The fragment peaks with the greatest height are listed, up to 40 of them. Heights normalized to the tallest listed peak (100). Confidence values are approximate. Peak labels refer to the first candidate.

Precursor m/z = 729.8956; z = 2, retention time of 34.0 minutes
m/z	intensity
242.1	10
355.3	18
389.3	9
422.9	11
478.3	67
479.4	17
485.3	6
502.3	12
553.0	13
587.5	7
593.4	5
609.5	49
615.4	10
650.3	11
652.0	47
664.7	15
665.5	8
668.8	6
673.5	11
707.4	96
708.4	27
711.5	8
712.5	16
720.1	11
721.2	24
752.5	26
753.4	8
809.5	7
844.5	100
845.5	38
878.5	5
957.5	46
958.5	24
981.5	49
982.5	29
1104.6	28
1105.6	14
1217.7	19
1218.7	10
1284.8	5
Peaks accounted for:
y4+: 478.3
y5+: 593.4
y6+: 650.3
y7+: 707.4
y8+: 844.5
y8++: 422.9
y9+: 957.5
y10+: 1104.6
y10++: 553.0
y11+: 1217.7
y11++: 609.5
y12++: 673.5
b2+: 242.1
b3+: 355.3
b4+: 502.3
b5+: 615.4
b6+: 752.5
b7+: 809.5
b9+: 981.5
b12+: 1284.8
b4-NH3+: 485.3
a5+: 587.5
prec-H2O++: 721.2
y4+ 13C: 479.4
y7+ 13C: 708.4
b6+ 13C: 753.4
y8+ 13C: 845.5
y9+ 13C: 958.5
b9+ 13C: 982.5
y10+ 13C: 1105.6
y11+ 13C: 1218.7
Peptide: IQLFLHGGDFGVR
Estimated confidence: 0.99
Modified residues: none
Precursor mass error: -0.9 ppm
Explained intensity: 86%
Cleavages seen: 10 of 12
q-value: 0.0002
Protein match: UPF0182 protein Rv3193c (Rv3193c, P9WFL3)

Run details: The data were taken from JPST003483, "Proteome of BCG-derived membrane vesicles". Taxonomy: Mycobacterium tuberculosis variant bovis BCG. The sample: strain: BCG; material: membrane vesicles; extract: SDS-PAGE in-gel tryptic digest. Enzymatic digestion was performed using trypsin. The mass spectrometer used for acquisition was LTQ Orbitrap Velos Pro. Fragment tolerance: 0.5 m/z.